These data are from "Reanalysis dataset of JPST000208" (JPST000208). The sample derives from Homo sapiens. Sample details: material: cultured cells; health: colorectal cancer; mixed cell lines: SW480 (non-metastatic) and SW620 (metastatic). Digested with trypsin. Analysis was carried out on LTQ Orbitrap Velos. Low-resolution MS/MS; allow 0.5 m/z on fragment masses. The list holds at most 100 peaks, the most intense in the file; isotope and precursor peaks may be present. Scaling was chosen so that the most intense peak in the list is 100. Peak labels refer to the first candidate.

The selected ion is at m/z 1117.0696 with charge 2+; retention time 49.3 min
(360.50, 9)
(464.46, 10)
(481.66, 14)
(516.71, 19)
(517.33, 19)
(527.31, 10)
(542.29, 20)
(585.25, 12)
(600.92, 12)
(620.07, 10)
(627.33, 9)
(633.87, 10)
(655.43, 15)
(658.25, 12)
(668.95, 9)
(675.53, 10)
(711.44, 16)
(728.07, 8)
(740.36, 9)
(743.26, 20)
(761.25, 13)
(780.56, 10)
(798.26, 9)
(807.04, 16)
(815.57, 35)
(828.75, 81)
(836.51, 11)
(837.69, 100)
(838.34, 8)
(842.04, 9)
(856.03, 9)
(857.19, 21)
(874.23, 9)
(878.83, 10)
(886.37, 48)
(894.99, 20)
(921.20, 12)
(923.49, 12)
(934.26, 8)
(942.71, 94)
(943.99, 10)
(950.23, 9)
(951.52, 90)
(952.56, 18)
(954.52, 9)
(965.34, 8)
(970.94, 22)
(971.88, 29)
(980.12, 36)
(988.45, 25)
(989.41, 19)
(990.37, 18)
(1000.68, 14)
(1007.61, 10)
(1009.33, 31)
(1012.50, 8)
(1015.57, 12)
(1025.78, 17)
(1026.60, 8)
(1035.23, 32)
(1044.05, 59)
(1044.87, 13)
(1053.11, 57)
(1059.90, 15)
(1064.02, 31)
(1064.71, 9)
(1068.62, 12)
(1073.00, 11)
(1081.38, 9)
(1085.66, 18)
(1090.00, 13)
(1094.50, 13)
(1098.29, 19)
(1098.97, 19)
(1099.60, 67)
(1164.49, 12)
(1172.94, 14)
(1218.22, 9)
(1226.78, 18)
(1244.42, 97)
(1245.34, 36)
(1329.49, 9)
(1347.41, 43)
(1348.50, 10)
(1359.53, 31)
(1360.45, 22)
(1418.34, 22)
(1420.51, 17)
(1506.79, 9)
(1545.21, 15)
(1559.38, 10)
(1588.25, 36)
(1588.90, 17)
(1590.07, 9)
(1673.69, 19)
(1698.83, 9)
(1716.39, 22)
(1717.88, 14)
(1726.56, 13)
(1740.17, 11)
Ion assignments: 761.25 b7, 798.26 y7-NH3, 815.57 y7, 837.69 y15²⁺, 856.03 b8-H2O, 857.19 b8-NH3, 874.23 b8, 886.37 y8, 894.99 y16²⁺, 951.52 y17²⁺, 1009.33 y18²⁺, 1015.57 y9, 1044.05 b19²⁺, 1218.22 b11, 1244.42 y11, 1245.34 y11 isotope, 1347.41 b12, 1348.50 b12 isotope, 1359.53 y12, 1360.45 y12 isotope, 1418.34 b13, 1673.69 y15
Sequence: SEDLDNSIDKTEAGIKELQK
Confidence: 0.99
Other contenders: none found
PTMs: none
Formula: C93H157N25O38
Calculated monoisotopic mass: 2232.1121 Da
Precursor mass error: +5.6 ppm
Protein match: Structural maintenance of chromosomes protein 3 (SMC3, Q9UQE7)
Location: 880-899